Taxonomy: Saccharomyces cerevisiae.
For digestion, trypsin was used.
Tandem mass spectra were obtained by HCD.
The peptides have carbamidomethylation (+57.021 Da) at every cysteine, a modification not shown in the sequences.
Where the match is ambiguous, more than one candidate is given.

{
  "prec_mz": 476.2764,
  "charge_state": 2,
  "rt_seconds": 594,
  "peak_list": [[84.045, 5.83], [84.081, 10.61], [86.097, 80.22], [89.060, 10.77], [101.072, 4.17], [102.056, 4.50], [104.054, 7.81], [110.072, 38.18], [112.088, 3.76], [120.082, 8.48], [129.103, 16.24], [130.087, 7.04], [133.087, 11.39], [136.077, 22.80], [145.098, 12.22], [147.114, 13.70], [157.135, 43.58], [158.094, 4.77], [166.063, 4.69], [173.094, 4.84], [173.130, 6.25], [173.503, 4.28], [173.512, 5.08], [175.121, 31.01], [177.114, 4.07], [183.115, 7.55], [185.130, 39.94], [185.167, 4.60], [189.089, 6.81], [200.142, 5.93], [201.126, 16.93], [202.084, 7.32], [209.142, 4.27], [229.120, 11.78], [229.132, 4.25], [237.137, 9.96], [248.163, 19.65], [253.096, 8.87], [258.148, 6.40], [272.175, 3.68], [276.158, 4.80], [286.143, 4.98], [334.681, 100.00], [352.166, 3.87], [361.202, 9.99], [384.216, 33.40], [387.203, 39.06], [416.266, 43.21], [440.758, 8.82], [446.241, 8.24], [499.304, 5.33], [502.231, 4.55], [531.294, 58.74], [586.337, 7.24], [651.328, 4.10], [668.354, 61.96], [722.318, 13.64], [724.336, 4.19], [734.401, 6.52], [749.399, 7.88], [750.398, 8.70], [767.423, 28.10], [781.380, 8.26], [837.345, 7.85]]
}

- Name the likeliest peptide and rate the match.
  ALVHDGLAR (high)

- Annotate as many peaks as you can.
  86.097,immonium L/I
110.072,immonium H
112.088,immonium R-NH3
157.135,a2+
158.094,y1-NH3+
175.121,y1+
185.130,b2+
209.142,int(VH-CO)
229.132,y2-NH3+
237.137,int(VH)
253.096,int(HD)
286.143,int(DGL)
334.681,y6++
352.166,int(VHD)
384.216,y7++
416.266,y4+
440.758,y8++
531.294,y5+
651.328,y6-NH3+
668.354,y6+
750.398,y7-NH3+
767.423,y7+